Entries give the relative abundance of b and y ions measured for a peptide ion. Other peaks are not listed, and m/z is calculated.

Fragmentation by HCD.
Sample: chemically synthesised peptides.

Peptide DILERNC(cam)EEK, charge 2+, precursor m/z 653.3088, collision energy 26
mass: 147.113 rel: 54 annotation: y1
mass: 229.118 rel: 36 annotation: b2
mass: 276.155 rel: 58 annotation: y2
mass: 342.202 rel: 13 annotation: b3
mass: 418.190 rel: 11 annotation: y6(2+)
mass: 482.711 rel: 6 annotation: y7(2+)
mass: 539.253 rel: 55 annotation: y8(2+)
mass: 595.795 rel: 100 annotation: y9(2+)
mass: 627.346 rel: 8 annotation: b5
mass: 741.389 rel: 6 annotation: b6
mass: 835.373 rel: 19 annotation: y6
mass: 901.420 rel: 10 annotation: b7
mass: 964.415 rel: 23 annotation: y7
mass: 1030.462 rel: 79 annotation: b8
mass: 1077.499 rel: 23 annotation: y8
mass: 1159.505 rel: 53 annotation: b9

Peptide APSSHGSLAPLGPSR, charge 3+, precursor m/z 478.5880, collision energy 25
mass: 169.097 rel: 3 annotation: b2
mass: 175.119 rel: 1 annotation: y1
mass: 180.106 rel: 2 annotation: y3(2+)
mass: 208.616 rel: 2 annotation: y4(2+)
mass: 262.151 rel: 1 annotation: y2
mass: 265.158 rel: 1 annotation: y5(2+)
mass: 312.640 rel: 1 annotation: b7(2+)
mass: 313.685 rel: 100 annotation: y6(2+)
mass: 349.203 rel: 6 annotation: y7(2+)
mass: 359.204 rel: 14 annotation: y3
mass: 369.182 rel: 20 annotation: b8(2+)
mass: 404.701 rel: 20 annotation: b9(2+)
mass: 416.225 rel: 49 annotation: y4
mass: 453.227 rel: 21 annotation: b10(2+)
mass: 480.220 rel: 1 annotation: b5
mass: 509.769 rel: 3 annotation: b11(2+)
mass: 529.309 rel: 20 annotation: y5
mass: 538.280 rel: 3 annotation: b12(2+)
mass: 546.301 rel: 1 annotation: y11(2+)
mass: 589.817 rel: 1 annotation: y12(2+)
mass: 624.274 rel: 2 annotation: b7
mass: 626.362 rel: 52 annotation: y6
mass: 630.323 rel: 2 annotation: b14(2+)
mass: 633.333 rel: 7 annotation: y13(2+)
mass: 681.860 rel: 4 annotation: y14(2+)
mass: 697.399 rel: 3 annotation: y7
mass: 737.358 rel: 16 annotation: b8
mass: 808.395 rel: 35 annotation: b9
mass: 1018.532 rel: 1 annotation: b11

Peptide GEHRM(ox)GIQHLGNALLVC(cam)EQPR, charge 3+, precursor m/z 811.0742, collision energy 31
mass: 175.119 rel: 11 annotation: y1
mass: 187.071 rel: 2 annotation: b2
mass: 272.172 rel: 15 annotation: y2
mass: 324.130 rel: 7 annotation: b3
mass: 400.230 rel: 18 annotation: y3
mass: 463.219 rel: 26 annotation: b8(2+)
mass: 480.231 rel: 6 annotation: b4
mass: 529.273 rel: 13 annotation: y4
mass: 531.749 rel: 59 annotation: b9(2+)
mass: 543.292 rel: 3 annotation: y9(2+)
mass: 588.291 rel: 23 annotation: b10(2+)
mass: 616.801 rel: 14 annotation: b11(2+)
mass: 673.823 rel: 34 annotation: b12(2+)
mass: 684.288 rel: 3 annotation: b6
mass: 689.304 rel: 42 annotation: y5
mass: 709.341 rel: 30 annotation: b13(2+)
mass: 753.896 rel: 11 annotation: y13(2+)
mass: 765.883 rel: 23 annotation: b14(2+)
mass: 788.372 rel: 68 annotation: y6
mass: 797.372 rel: 18 annotation: b7
mass: 822.425 rel: 14 annotation: b15(2+)
mass: 871.960 rel: 2 annotation: b16(2+)
mass: 901.456 rel: 75 annotation: y7
mass: 925.431 rel: 44 annotation: b8
mass: 1014.540 rel: 50 annotation: y8
mass: 1062.490 rel: 8 annotation: b9
mass: 1085.577 rel: 28 annotation: y9
mass: 1175.574 rel: 2 annotation: b10
mass: 1199.620 rel: 24 annotation: y10
mass: 1256.642 rel: 100 annotation: y11
mass: 1369.726 rel: 31 annotation: y12
mass: 1506.785 rel: 4 annotation: y13

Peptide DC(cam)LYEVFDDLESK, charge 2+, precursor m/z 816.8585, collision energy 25
mass: 147.113 rel: 3 annotation: y1
mass: 234.145 rel: 16 annotation: y2
mass: 276.065 rel: 100 annotation: b2
mass: 363.187 rel: 10 annotation: y3
mass: 389.149 rel: 92 annotation: b3
mass: 476.271 rel: 7 annotation: y4
mass: 541.256 rel: 1 annotation: y9(2+)
mass: 552.212 rel: 25 annotation: b4
mass: 591.298 rel: 11 annotation: y5
mass: 622.788 rel: 2 annotation: y10(2+)
mass: 679.330 rel: 3 annotation: y11(2+)
mass: 681.255 rel: 28 annotation: b5
mass: 706.325 rel: 27 annotation: y6
mass: 759.345 rel: 2 annotation: y12(2+)
mass: 780.323 rel: 20 annotation: b6
mass: 853.394 rel: 89 annotation: y7
mass: 927.392 rel: 5 annotation: b7
mass: 952.462 rel: 63 annotation: y8
mass: 1042.419 rel: 1 annotation: b8
mass: 1081.505 rel: 91 annotation: y9
mass: 1157.446 rel: 2 annotation: b9
mass: 1244.568 rel: 100 annotation: y10
mass: 1270.530 rel: 2 annotation: b10
mass: 1357.652 rel: 35 annotation: y11
mass: 1399.572 rel: 1 annotation: b11
mass: 1486.604 rel: 1 annotation: b12

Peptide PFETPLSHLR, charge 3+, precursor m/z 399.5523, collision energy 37
mass: 175.119 rel: 56 annotation: y1
mass: 213.135 rel: 11 annotation: y3(2+)
mass: 245.128 rel: 34 annotation: b2
mass: 256.651 rel: 2 annotation: y4(2+)
mass: 288.203 rel: 29 annotation: y2
mass: 313.193 rel: 2 annotation: y5(2+)
mass: 361.719 rel: 20 annotation: y6(2+)
mass: 374.171 rel: 24 annotation: b3
mass: 425.262 rel: 34 annotation: y3
mass: 475.219 rel: 33 annotation: b4
mass: 512.294 rel: 100 annotation: y4
mass: 572.271 rel: 2 annotation: b5
mass: 625.378 rel: 48 annotation: y5
mass: 722.431 rel: 66 annotation: y6
mass: 823.478 rel: 14 annotation: y7
mass: 952.521 rel: 5 annotation: y8

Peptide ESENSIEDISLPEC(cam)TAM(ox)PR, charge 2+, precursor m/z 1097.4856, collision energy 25
mass: 175.119 rel: 1 annotation: y1
mass: 217.082 rel: 1 annotation: b2
mass: 272.172 rel: 9 annotation: y2
mass: 346.124 rel: 1 annotation: b3
mass: 419.207 rel: 2 annotation: y3
mass: 460.167 rel: 1 annotation: b4
mass: 490.244 rel: 2 annotation: y4
mass: 547.199 rel: 3 annotation: b5
mass: 591.292 rel: 2 annotation: y5
mass: 660.284 rel: 5 annotation: b6
mass: 751.323 rel: 3 annotation: y6
mass: 789.326 rel: 3 annotation: b7
mass: 824.389 rel: 2 annotation: y14(2+)
mass: 880.365 rel: 2 annotation: y7
mass: 904.353 rel: 8 annotation: b8
mass: 977.418 rel: 100 annotation: y8
mass: 989.448 rel: 3 annotation: y17(2+)
mass: 1017.437 rel: 11 annotation: b9
mass: 1090.502 rel: 16 annotation: y9
mass: 1104.469 rel: 5 annotation: b10
mass: 1177.534 rel: 41 annotation: y10
mass: 1217.553 rel: 5 annotation: b11
mass: 1290.618 rel: 7 annotation: y11
mass: 1405.645 rel: 9 annotation: y12
mass: 1534.688 rel: 16 annotation: y13
mass: 1647.772 rel: 2 annotation: y14
mass: 1734.804 rel: 1 annotation: y15
mass: 1922.799 rel: 1 annotation: b17

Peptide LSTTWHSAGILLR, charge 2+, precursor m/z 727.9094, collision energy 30
mass: 175.119 rel: 12 annotation: y1
mass: 201.123 rel: 9 annotation: b2
mass: 288.203 rel: 4 annotation: y2
mass: 302.171 rel: 1 annotation: b3
mass: 401.287 rel: 7 annotation: y3
mass: 403.219 rel: 5 annotation: b4
mass: 433.764 rel: 27 annotation: y8(2+)
mass: 514.371 rel: 1 annotation: y4
mass: 526.804 rel: 19 annotation: y9(2+)
mass: 571.393 rel: 17 annotation: y5
mass: 577.327 rel: 15 annotation: y10(2+)
mass: 589.298 rel: 2 annotation: b5
mass: 627.851 rel: 31 annotation: y11(2+)
mass: 642.430 rel: 25 annotation: y6
mass: 671.367 rel: 33 annotation: y12(2+)
mass: 726.357 rel: 15 annotation: b6
mass: 729.462 rel: 90 annotation: y7
mass: 813.389 rel: 6 annotation: b7
mass: 866.521 rel: 100 annotation: y8
mass: 884.426 rel: 4 annotation: b8
mass: 941.448 rel: 2 annotation: b9
mass: 1052.600 rel: 34 annotation: y9
mass: 1054.532 rel: 5 annotation: b10
mass: 1153.648 rel: 12 annotation: y10
mass: 1254.695 rel: 4 annotation: y11
mass: 1280.700 rel: 1 annotation: b12

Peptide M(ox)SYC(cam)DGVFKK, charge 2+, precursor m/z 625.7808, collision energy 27
mass: 147.113 rel: 48 annotation: y1
mass: 235.075 rel: 84 annotation: b2
mass: 275.208 rel: 38 annotation: y2
mass: 398.138 rel: 46 annotation: b3
mass: 422.276 rel: 52 annotation: y3
mass: 427.215 rel: 6 annotation: y7(2+)
mass: 508.747 rel: 41 annotation: y8(2+)
mass: 521.345 rel: 5 annotation: y4
mass: 552.263 rel: 20 annotation: y9(2+)
mass: 558.169 rel: 7 annotation: b4
mass: 578.366 rel: 84 annotation: y5
mass: 673.196 rel: 32 annotation: b5
mass: 693.393 rel: 47 annotation: y6
mass: 730.217 rel: 4 annotation: b6
mass: 829.286 rel: 16 annotation: b7
mass: 853.424 rel: 100 annotation: y7
mass: 976.354 rel: 10 annotation: b8
mass: 1016.487 rel: 98 annotation: y8
mass: 1103.519 rel: 47 annotation: y9

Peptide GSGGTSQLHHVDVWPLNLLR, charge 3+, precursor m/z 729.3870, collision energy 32
mass: 145.061 rel: 9 annotation: b2
mass: 175.119 rel: 11 annotation: y1
mass: 202.082 rel: 1 annotation: b3
mass: 259.104 rel: 5 annotation: b4
mass: 360.151 rel: 2 annotation: b5
mass: 363.237 rel: 22 annotation: y6(2+)
mass: 456.277 rel: 6 annotation: y7(2+)
mass: 515.330 rel: 11 annotation: y4
mass: 531.260 rel: 2 annotation: b11(2+)
mass: 588.773 rel: 17 annotation: b12(2+)
mass: 628.414 rel: 10 annotation: y5
mass: 638.307 rel: 12 annotation: b13(2+)
mass: 681.388 rel: 8 annotation: y11(2+)
mass: 725.467 rel: 100 annotation: y6
mass: 731.347 rel: 6 annotation: b14(2+)
mass: 749.917 rel: 9 annotation: y12(2+)
mass: 806.460 rel: 4 annotation: y13(2+)
mass: 825.385 rel: 2 annotation: b9
mass: 911.546 rel: 23 annotation: y7
mass: 914.005 rel: 13 annotation: y15(2+)
mass: 962.444 rel: 5 annotation: b10
mass: 964.529 rel: 5 annotation: y16(2+)
mass: 993.039 rel: 8 annotation: y17(2+)
mass: 1010.615 rel: 11 annotation: y8
mass: 1021.550 rel: 14 annotation: y18(2+)
mass: 1125.641 rel: 15 annotation: y9
mass: 1224.710 rel: 6 annotation: y10
mass: 1275.608 rel: 6 annotation: b13
mass: 1361.769 rel: 5 annotation: y11

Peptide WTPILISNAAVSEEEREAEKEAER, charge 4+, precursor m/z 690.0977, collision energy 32
mass: 175.119 rel: 11 annotation: y1
mass: 288.134 rel: 33 annotation: b2
mass: 304.162 rel: 1 annotation: y2
mass: 316.672 rel: 2 annotation: y5(2+)
mass: 373.191 rel: 1 annotation: y9(3+)
mass: 375.199 rel: 7 annotation: y3
mass: 416.712 rel: 3 annotation: y7(2+)
mass: 459.220 rel: 1 annotation: y11(3+)
mass: 498.271 rel: 2 annotation: b4
mass: 502.234 rel: 1 annotation: y12(3+)
mass: 504.241 rel: 5 annotation: y4
mass: 531.245 rel: 6 annotation: y13(3+)
mass: 559.283 rel: 5 annotation: y9(2+)
mass: 564.267 rel: 11 annotation: y14(3+)
mass: 587.947 rel: 5 annotation: y15(3+)
mass: 611.355 rel: 3 annotation: b5
mass: 611.626 rel: 3 annotation: y16(3+)
mass: 623.805 rel: 9 annotation: y10(2+)
mass: 632.336 rel: 7 annotation: y5
mass: 649.640 rel: 3 annotation: y17(3+)
mass: 678.651 rel: 15 annotation: y18(3+)
mass: 688.326 rel: 10 annotation: y11(2+)
mass: 716.345 rel: 14 annotation: y19(3+)
mass: 724.439 rel: 1 annotation: b6
mass: 752.847 rel: 12 annotation: y12(2+)
mass: 754.040 rel: 18 annotation: y20(3+)
mass: 761.379 rel: 2 annotation: y6
mass: 791.735 rel: 4 annotation: y21(3+)
mass: 795.064 rel: 1 annotation: b21(3+)
mass: 796.363 rel: 99 annotation: y13(2+)
mass: 811.471 rel: 1 annotation: b7
mass: 818.743 rel: 4 annotation: b22(3+)
mass: 824.086 rel: 21 annotation: y22(3+)
mass: 832.416 rel: 2 annotation: y7
mass: 845.898 rel: 61 annotation: y14(2+)
mass: 857.768 rel: 2 annotation: y23(3+)
mass: 881.416 rel: 49 annotation: y15(2+)
mass: 916.935 rel: 23 annotation: y16(2+)
mass: 961.458 rel: 1 annotation: y8
mass: 963.484 rel: 1 annotation: b17(2+)
mass: 973.956 rel: 23 annotation: y17(2+)
mass: 1017.472 rel: 100 annotation: y18(2+)
mass: 1074.014 rel: 46 annotation: y19(2+)
mass: 1117.560 rel: 1 annotation: y9
mass: 1130.556 rel: 54 annotation: y20(2+)
mass: 1187.098 rel: 6 annotation: y21(2+)
mass: 1246.602 rel: 1 annotation: y10

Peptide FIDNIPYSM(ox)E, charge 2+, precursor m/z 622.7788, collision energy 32
mass: 148.060 rel: 38 annotation: y1
mass: 261.160 rel: 32 annotation: b2
mass: 295.096 rel: 29 annotation: y2
mass: 376.187 rel: 24 annotation: b3
mass: 382.128 rel: 43 annotation: y3
mass: 490.230 rel: 36 annotation: b4
mass: 603.314 rel: 40 annotation: b5
mass: 642.244 rel: 100 annotation: y5